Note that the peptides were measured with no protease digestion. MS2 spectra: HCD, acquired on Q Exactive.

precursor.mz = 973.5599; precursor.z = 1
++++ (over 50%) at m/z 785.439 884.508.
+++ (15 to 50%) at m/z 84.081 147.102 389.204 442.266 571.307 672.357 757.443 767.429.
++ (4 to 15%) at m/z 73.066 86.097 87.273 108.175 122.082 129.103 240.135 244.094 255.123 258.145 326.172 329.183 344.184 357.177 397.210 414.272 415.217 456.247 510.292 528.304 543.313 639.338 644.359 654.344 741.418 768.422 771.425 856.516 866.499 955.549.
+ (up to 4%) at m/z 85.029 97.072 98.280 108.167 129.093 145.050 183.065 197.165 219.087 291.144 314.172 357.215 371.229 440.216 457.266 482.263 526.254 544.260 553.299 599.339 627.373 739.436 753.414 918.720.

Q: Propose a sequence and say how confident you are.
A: {"KEAIETIVA": 0.99}

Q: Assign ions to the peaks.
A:
84.08 imm(K-NH3)
86.10 imm(L/I)
258.15 b2
314.17 int(EAI)
326.17 int(IET-H2O)
329.18 b3
344.18 int(IET)
414.27 a4
415.22 int(AIET)
442.27 b4
457.27 int(IETI)
543.31 a5
553.30 b5-H2O
571.31 b5
627.37 y6-H2O
644.36 a6
654.34 b6-H2O
672.36 b6
757.44 a7
767.43 b7-H2O
785.44 b7
856.52 a8
866.50 b8-H2O
884.51 b8
955.55 prec-H2O

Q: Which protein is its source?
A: Guanine nucleotide-binding protein G(s) subunit alpha isoforms short (GNAS, P63092), residues 100 to 108.

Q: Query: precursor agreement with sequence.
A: Taking 973.5564 as the calculated m/z, the error equals +3.6 ppm.

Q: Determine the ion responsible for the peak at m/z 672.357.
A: m/z 672.357 is b6: the first 6 residues (KEAIET), charge 1+.

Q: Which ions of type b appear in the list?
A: b2, b3, b4, b5, b6, b7 and b8.